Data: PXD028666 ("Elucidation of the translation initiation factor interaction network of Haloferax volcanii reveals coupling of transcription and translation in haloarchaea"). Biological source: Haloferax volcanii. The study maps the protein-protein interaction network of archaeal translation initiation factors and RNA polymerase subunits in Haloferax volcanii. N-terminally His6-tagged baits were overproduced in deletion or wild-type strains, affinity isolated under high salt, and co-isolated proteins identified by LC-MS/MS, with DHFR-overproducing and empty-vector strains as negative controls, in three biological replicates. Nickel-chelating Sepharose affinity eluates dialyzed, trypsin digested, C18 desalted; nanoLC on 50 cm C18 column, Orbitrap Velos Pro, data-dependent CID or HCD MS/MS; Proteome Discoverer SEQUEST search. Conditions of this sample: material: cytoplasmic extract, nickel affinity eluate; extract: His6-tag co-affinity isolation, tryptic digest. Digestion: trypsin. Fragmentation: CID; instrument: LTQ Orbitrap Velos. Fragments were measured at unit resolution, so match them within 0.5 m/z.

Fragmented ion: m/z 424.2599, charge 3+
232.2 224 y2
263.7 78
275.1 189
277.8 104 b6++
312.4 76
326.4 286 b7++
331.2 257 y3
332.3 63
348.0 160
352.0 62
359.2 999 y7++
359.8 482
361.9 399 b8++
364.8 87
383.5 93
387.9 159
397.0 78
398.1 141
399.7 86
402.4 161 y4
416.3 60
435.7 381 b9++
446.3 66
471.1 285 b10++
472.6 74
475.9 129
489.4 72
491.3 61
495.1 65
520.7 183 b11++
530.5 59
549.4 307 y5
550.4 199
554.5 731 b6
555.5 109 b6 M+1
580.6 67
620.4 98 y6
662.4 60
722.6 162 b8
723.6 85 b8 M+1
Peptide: GGKVVIPAFAVGR
P(correct): 99%
Elemental formula: C59H99N17O14
Mass error: +1.7 ppm
Bond coverage: 6 of 12
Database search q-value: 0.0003
From protein: Transcription termination factor FttA (fttA, A0A8T5D1J0)
Location: 409-421
Species: Haloferax volcanii
Measured neutral mass: 1269.758 Da
Order not fixed by the main ion series: G1-I6, G12-R13